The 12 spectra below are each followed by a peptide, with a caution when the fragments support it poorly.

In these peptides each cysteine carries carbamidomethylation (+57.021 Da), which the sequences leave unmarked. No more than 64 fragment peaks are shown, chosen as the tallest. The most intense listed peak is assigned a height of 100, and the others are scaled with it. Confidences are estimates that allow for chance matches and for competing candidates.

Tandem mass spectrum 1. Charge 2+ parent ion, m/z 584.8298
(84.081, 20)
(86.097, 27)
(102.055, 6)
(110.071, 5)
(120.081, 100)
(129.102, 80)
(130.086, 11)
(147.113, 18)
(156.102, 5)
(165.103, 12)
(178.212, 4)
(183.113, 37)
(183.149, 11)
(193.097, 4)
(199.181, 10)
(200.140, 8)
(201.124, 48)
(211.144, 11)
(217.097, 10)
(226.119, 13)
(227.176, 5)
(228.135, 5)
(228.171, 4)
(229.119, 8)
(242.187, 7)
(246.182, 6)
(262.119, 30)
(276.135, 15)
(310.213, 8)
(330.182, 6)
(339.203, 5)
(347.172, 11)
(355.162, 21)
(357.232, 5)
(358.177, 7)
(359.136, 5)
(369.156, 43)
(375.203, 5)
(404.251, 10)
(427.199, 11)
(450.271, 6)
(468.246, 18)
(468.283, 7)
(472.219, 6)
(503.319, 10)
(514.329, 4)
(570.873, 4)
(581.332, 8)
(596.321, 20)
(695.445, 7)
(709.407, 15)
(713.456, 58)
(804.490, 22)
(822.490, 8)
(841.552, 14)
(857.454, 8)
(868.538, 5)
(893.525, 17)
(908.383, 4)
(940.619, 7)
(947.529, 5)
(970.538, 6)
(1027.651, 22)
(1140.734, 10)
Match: no confident match
Observed mass: 1167.645 Da

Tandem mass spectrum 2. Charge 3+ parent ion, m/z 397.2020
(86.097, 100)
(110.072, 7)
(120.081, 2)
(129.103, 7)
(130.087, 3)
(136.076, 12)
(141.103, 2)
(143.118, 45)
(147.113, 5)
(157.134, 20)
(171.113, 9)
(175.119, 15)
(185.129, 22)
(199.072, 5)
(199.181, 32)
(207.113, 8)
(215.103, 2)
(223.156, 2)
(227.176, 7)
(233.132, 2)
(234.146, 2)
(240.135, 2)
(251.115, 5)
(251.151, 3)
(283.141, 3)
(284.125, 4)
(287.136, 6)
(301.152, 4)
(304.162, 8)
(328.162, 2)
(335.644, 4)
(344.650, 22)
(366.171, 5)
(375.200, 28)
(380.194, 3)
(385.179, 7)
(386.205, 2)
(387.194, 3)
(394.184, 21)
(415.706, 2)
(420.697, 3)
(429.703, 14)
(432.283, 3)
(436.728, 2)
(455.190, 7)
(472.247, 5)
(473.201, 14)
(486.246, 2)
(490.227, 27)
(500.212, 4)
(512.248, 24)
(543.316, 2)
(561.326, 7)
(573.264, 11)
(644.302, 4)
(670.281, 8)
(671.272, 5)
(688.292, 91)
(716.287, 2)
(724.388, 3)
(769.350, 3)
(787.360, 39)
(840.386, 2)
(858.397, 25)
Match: unassigned
Observed mass: 1188.584 Da

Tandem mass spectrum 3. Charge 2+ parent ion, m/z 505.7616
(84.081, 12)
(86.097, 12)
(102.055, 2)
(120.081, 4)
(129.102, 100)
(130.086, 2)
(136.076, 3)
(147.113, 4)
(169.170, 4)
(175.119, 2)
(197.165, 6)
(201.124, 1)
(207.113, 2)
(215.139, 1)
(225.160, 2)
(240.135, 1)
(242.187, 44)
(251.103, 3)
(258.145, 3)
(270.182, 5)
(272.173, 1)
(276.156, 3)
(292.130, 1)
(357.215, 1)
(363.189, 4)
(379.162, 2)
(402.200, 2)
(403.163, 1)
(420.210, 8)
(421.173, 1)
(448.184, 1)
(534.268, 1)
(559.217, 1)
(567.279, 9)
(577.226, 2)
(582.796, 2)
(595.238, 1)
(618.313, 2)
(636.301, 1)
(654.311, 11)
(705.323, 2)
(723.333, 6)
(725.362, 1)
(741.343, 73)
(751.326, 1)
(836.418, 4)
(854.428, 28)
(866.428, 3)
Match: unidentified
Observed mass: 1009.509 Da

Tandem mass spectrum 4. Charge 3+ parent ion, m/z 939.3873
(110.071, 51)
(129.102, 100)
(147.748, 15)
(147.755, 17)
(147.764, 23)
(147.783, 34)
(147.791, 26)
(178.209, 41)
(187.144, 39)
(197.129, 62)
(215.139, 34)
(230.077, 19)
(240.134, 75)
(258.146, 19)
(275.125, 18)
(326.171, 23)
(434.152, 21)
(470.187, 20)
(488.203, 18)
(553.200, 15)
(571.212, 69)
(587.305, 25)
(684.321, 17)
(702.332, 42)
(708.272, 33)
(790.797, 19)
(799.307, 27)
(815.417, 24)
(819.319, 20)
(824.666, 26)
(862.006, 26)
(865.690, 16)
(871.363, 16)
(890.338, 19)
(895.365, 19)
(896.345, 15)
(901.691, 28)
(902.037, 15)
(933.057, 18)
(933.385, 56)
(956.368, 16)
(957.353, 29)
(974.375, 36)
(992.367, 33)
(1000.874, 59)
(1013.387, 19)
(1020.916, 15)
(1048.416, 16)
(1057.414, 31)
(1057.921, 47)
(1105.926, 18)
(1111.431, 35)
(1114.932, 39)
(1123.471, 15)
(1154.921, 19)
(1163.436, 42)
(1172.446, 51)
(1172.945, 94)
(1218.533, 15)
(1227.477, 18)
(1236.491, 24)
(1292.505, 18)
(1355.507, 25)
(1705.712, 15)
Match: unidentified
Observed mass: 2815.140 Da

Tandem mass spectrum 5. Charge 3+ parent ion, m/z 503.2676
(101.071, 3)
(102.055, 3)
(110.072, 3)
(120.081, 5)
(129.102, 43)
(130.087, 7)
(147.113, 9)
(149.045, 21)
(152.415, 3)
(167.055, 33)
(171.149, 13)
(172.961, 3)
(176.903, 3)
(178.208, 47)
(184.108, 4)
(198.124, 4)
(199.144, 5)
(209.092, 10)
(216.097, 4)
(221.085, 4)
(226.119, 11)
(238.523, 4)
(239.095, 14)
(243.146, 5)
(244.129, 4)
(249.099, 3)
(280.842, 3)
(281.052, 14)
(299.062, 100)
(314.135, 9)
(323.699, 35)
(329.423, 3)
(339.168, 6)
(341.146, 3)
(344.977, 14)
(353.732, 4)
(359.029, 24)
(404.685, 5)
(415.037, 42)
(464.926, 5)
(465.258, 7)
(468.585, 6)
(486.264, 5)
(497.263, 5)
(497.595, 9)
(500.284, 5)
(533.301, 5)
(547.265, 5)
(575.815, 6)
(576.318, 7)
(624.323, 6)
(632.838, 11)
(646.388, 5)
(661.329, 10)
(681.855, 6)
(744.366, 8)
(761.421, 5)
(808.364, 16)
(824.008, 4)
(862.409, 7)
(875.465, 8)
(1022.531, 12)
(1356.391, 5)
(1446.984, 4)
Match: no reliable match
Observed mass: 1506.781 Da

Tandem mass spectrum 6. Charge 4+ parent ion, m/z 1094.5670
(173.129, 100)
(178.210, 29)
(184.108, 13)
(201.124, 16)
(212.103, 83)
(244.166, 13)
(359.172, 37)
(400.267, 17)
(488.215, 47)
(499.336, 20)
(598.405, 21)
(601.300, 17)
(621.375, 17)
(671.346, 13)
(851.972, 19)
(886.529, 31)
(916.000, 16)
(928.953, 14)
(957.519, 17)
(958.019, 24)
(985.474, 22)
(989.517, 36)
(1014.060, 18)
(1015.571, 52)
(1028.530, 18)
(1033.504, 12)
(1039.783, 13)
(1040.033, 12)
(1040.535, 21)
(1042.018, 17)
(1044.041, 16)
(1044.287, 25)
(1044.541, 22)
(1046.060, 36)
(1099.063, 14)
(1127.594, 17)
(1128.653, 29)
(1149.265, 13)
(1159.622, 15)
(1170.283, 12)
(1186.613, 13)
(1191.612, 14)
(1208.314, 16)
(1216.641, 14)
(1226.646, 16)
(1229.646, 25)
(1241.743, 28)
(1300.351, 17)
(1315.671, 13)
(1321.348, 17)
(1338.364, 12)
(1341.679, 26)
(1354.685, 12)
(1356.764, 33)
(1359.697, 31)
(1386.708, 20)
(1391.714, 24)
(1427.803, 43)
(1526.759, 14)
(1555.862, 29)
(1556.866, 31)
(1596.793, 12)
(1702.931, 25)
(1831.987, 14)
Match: not identified
Observed mass: 4374.239 Da

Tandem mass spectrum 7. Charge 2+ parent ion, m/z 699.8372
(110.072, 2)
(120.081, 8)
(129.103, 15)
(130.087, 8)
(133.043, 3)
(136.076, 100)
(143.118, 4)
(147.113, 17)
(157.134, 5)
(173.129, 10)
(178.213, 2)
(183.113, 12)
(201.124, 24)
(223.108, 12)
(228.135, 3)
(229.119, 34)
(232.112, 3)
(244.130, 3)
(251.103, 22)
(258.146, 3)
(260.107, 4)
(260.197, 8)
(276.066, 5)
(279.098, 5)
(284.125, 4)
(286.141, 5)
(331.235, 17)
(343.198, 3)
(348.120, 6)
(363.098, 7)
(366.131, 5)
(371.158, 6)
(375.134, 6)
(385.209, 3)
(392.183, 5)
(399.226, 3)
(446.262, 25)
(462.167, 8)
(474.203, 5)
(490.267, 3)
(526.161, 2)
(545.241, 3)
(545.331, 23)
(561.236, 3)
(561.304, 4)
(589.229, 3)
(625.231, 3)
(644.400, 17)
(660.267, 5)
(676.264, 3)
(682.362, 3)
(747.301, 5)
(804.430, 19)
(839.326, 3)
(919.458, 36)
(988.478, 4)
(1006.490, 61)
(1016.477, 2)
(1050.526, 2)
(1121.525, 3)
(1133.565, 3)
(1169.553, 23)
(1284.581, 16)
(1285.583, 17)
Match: LDYSDCVVDALK picked at isotope +1 - 0.99
Modified residues: only the fixed ones | Calculated mass: 1396.6544 Da | Observed mass: 1397.660 Da (M+1 peak)
Labelled peaks:
147.113 y1 +K
260.197 y2 +L
331.235 y3 +A
446.262 y4 +D
545.331 y5 +V
644.400 y6 +V
804.430 y7 +C
919.458 y8 +D
1006.490 y9 +S
1169.553 y10 +Y
1284.581 y11 +D
229.119 b2 +LD
392.183 b3 +Y
129.103 y1-H2O
130.087 y1-NH3
988.478 y9-H2O
201.124 a2
223.108 int(YS-CO)
232.112 int(CV-CO)
251.103 int(YS)
260.107 int(CV)
276.066 int(DC)
279.098 int(DY)
286.141 int(VDA)
348.120 int(DYS-H2O)
363.098 int(SDC)
366.131 int(DYS)
375.134 int(DCV)
385.209 int(VVDA)
399.226 int(VDAL)
462.167 int(SDCV)
474.203 int(DCVV)
526.161 int(YSDC)
133.043 C(cam) immonium
136.076 Y immonium
1285.583 y11 isotope

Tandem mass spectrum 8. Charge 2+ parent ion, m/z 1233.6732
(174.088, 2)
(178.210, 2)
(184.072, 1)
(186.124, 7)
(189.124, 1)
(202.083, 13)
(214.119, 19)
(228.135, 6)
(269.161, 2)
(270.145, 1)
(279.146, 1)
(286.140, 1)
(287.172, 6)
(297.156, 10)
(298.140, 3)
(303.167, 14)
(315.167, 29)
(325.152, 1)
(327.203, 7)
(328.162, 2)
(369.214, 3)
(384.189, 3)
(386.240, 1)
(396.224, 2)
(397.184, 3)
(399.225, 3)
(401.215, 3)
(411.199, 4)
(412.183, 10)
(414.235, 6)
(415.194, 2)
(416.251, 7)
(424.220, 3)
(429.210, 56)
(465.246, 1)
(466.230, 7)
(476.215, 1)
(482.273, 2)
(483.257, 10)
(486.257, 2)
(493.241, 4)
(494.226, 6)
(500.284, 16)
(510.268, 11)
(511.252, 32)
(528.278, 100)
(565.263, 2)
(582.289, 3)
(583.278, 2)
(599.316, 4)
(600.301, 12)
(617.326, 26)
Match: no reliable match
Observed mass: 2465.332 Da

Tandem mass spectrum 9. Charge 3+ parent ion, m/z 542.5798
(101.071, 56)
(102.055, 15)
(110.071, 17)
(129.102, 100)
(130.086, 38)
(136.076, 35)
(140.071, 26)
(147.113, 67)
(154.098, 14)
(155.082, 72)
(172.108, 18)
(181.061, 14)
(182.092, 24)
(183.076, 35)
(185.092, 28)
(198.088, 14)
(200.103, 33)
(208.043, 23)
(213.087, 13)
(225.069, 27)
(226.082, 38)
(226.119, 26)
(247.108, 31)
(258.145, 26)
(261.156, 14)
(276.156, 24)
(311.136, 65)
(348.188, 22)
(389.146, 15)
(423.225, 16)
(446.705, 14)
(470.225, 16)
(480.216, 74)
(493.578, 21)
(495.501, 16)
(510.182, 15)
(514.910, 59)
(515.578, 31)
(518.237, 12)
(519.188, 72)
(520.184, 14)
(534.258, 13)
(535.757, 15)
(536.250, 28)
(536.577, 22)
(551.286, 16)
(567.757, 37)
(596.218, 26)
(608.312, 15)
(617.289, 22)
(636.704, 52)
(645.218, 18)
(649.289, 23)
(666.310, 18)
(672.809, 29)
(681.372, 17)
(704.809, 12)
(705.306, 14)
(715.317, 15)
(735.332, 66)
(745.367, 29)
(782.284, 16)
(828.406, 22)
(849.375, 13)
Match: QAQYNQM(ox)HM(ox)LSNK picked at isotope +1 - 0.99
Modified residues: oxidation on M7 and oxidation on M9 | Calculated mass: 1623.7134 Da | Observed mass: 1624.718 Da (M+1 peak)
Labelled peaks:
147.113 y1 +K
261.156 y2 +N
348.188 y3 +S
608.312 y5 +M(ox)L
745.367 y6 +H
446.705 y7^2+ +M(ox)
567.757 y9^2+ +NQ
649.289 y10^2+ +Y
200.103 b2 +QA
129.102 y1-H2O
130.086 y1-NH3
681.372 y6-CH4SO
828.406 y7-CH4SO
535.757 y9-CH4SO^2+
617.289 y10-CH4SO^2+
704.809 y11-NH3^2+
182.092 b2-H2O
183.076 b2-NH3
311.136 b3-NH3
715.317 b6-H2O
101.071 a1
172.108 a2
110.071 H immonium
136.076 Y immonium
536.250 y9-CH4SO^2+ isotope
705.306 y11-NH3^2+ isotope

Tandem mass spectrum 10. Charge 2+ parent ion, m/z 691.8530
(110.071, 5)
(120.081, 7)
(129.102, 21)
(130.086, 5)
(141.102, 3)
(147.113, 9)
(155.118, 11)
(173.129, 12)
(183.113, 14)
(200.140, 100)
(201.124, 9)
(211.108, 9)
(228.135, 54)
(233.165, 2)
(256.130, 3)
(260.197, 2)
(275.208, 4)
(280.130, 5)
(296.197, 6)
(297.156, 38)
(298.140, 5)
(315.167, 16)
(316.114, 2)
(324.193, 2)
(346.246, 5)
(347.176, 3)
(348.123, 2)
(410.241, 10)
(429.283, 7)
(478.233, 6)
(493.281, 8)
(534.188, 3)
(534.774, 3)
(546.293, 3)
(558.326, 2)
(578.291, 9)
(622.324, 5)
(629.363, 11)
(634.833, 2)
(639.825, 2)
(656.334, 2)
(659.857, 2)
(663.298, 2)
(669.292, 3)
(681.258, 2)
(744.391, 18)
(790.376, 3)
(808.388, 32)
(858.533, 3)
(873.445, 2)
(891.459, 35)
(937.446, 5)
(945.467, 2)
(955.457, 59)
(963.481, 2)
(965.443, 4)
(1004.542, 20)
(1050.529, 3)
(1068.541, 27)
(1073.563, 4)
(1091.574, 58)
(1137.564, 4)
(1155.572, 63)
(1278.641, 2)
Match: NLSLFDAEM(ox)AKK - 0.99
Modified residues: oxidation on M9 | Calculated mass: 1381.6912 Da | Observed mass: 1381.691 Da
Labelled peaks:
147.113 y1 +K
275.208 y2 +K
346.246 y3 +A
493.281 y4 +M(ox)
622.324 y5 +E
808.388 y7 +DA
955.457 y8 +F
478.233 y8^2+
1068.541 y9 +L
534.774 y9^2+
1155.572 y10 +S
578.291 y10^2+
634.833 y11^2+ +L
228.135 b2 +NL
315.167 b3 +S
129.102 y1-H2O
130.086 y1-NH3
429.283 y4-CH4SO
558.326 y5-CH4SO
629.363 y6-CH4SO
744.391 y7-CH4SO
790.376 y7-H2O
891.459 y8-CH4SO
937.446 y8-H2O
1004.542 y9-CH4SO
1050.529 y9-H2O
1091.574 y10-CH4SO
1137.564 y10-H2O
546.293 y10-CH4SO^2+
211.108 b2-NH3
297.156 b3-H2O
298.140 b3-NH3
410.241 b4-H2O
200.140 a2
659.857 precursor-CH4SO^2+
173.129 int(LS-CO)
183.113 int(LS-H2O)
201.124 int(LS)
316.114 int(DAE)
347.176 int(M(ox)AK)
348.123 int(AEM(ox))
120.081 F immonium

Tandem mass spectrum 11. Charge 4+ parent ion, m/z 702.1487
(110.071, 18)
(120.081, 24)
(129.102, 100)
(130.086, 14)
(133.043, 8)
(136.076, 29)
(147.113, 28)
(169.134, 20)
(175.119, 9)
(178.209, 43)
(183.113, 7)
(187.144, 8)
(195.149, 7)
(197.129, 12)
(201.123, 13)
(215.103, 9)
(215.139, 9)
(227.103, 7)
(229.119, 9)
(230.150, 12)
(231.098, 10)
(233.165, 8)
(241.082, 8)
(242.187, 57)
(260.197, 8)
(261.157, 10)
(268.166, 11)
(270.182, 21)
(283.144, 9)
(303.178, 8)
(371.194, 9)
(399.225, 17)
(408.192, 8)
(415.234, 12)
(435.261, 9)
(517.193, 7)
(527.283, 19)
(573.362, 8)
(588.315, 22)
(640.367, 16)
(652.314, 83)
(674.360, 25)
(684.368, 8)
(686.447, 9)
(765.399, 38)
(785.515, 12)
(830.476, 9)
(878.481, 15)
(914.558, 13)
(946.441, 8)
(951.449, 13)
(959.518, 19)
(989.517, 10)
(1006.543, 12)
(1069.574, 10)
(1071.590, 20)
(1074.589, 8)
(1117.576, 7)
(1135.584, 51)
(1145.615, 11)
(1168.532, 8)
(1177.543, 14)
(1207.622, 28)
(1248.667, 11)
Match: none found
Observed mass: 2804.566 Da

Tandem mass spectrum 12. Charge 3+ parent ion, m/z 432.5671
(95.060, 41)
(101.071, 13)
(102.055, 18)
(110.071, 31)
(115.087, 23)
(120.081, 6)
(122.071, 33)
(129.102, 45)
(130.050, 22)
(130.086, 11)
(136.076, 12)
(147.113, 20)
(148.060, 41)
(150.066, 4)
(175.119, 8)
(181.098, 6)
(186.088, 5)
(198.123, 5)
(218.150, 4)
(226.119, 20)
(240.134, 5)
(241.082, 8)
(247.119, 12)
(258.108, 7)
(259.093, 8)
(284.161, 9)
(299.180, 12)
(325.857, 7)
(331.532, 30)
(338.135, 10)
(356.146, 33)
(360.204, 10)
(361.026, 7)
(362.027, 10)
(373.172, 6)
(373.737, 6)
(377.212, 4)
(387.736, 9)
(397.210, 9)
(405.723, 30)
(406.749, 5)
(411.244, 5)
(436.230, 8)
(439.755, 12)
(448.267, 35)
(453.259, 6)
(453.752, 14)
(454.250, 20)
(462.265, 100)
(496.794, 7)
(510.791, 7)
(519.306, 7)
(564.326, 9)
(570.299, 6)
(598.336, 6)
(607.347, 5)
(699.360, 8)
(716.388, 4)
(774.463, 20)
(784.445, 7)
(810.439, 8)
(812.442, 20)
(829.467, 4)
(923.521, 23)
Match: none found
Observed mass: 1294.679 Da

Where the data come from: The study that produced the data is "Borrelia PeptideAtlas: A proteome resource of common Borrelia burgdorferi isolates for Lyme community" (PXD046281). The sample was sourced from Borreliella burgdorferi.